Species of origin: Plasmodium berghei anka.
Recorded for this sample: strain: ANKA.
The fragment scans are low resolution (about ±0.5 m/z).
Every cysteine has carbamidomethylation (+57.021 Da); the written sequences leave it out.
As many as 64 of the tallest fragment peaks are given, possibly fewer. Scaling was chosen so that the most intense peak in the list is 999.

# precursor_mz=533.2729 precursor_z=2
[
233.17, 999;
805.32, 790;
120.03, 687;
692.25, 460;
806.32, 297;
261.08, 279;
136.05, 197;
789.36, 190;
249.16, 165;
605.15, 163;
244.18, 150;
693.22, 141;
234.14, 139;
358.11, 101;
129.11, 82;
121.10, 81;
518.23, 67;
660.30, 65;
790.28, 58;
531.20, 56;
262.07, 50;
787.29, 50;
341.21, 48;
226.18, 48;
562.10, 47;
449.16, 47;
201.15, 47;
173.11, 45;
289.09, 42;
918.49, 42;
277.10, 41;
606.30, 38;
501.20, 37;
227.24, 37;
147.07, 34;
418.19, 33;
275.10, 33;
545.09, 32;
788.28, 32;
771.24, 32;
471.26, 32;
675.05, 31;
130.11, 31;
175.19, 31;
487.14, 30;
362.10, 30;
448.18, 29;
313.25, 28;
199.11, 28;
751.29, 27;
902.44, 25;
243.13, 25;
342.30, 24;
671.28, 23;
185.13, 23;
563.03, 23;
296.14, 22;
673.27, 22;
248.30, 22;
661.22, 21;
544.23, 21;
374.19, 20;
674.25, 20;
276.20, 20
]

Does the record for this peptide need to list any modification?
None.

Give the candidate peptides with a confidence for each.
FILSSCNPK - very strong

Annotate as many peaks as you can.
233.17,a2+
805.32,y7+
692.25,y6+
806.32,y7+ isotope
261.08,b2+
605.15,y5+
244.18,y2+
693.22,y6+ isotope
358.11,y3+
129.11,y1-H2O+
518.23,y4+
787.29,y7-H2O+
341.21,y3-NH3+
226.18,y2-H2O+
918.49,y8+
606.30,y5+ isotope
501.20,y4-NH3+
147.07,y1+
902.44,b8-NH3+
243.13,b2-H2O+
374.19,b3+

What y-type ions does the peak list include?
y1, y2, y3, y4, y5, y6, y7 and y8.

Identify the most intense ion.
You are looking at a2+ at m/z 233.17, which corresponds to the first 2 residues (FI), charge 1+, minus CO.

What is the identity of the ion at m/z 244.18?
You are looking at y2+ at m/z 244.18, which corresponds to the last 2 residues (PK), charge 1+.

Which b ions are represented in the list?
b2 and b3.